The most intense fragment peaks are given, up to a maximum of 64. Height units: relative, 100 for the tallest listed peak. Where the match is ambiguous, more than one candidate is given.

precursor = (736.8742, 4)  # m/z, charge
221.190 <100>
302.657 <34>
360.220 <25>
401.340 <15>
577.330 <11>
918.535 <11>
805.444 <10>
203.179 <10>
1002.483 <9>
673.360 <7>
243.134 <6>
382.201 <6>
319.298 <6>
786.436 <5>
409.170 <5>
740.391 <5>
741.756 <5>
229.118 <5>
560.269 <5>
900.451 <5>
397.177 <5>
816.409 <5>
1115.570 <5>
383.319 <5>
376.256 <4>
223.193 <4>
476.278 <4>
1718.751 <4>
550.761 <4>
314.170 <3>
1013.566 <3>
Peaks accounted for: 476.278 is y4, 577.330 is y5 +T, 740.391 is y6 +Y, 1002.483 is y8 +DF, 1115.570 is y9 +I
Possible peptides: {"TLSSSAQANIEIDSLLEGIDFYTSITR": 0.60, "other": 0.40}
Precursor neutral mass: 2943.468 Da

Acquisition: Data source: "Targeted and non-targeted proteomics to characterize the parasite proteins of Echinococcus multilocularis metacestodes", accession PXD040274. Organism(s): Echinococcus multilocularis. Peptides were produced with trypsin as the protease. Fragment ions were generated by HCD.